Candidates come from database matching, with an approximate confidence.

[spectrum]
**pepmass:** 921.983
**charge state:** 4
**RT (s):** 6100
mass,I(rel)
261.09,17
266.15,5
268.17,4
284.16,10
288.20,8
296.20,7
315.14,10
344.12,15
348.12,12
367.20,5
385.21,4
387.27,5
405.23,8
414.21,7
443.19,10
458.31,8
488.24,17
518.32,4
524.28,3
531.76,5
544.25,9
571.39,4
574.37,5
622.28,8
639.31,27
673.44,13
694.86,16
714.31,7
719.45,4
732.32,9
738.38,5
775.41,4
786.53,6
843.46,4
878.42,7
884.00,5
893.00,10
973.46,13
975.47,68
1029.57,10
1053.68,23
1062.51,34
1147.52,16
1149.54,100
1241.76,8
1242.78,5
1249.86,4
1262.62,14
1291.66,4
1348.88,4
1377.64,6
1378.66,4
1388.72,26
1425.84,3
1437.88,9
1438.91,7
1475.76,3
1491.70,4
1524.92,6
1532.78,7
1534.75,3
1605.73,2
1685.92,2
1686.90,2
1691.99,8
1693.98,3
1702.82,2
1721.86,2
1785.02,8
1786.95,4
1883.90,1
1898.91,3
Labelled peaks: y3 405.23, y4 518.32, y6 775.41, y7 878.42, y8 975.47, y8++ 488.24, y9 1062.51, y9++ 531.76, y10 1149.54, y11 1262.62, y12 1377.64, y13 1491.70, y14 1605.73, b2 261.09, b3 348.12, b5 544.25, b7 732.32, b16 1685.92, b16++ 843.46, b17 1785.02, b17++ 893.00, y17-NH3 1883.90, b7-H2O 714.31, b17-H2O++ 884.00, internal-SPV-H2O 266.15, internal-PAV 268.17, internal-SPV 284.16, internal-VPV 296.20, internal-NND 344.12, internal-PVST 385.21, internal-VNND 443.19, internal-PVVNN 524.28, internal-PLHLL 574.37, internal-PVVNND 639.31, internal-PLHLLV 673.44
Rank 1: MESPVSTPAVLPLHLLVPVVNNDISSPCEQIMVR
P(correct): 0.99
Modified residues: none
Molecular formula: C162H270N42O49S3
Monoisotopic mass: 3683.9089 Da
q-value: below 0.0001
Order taken from the database: M1-E2, P4-V5, S6-T7, P8-L16, P18-V20, E29-Q30, M32-R34

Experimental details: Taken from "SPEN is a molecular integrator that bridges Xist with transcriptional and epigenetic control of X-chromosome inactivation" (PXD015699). The material is from Mus musculus. Experimental condition: material: nuclear extract; extract: GFP-trap immunoprecipitate. Digestion: trypsin. Mass spectrometer: Q Exactive HF-X. Fragmentation method: HCD.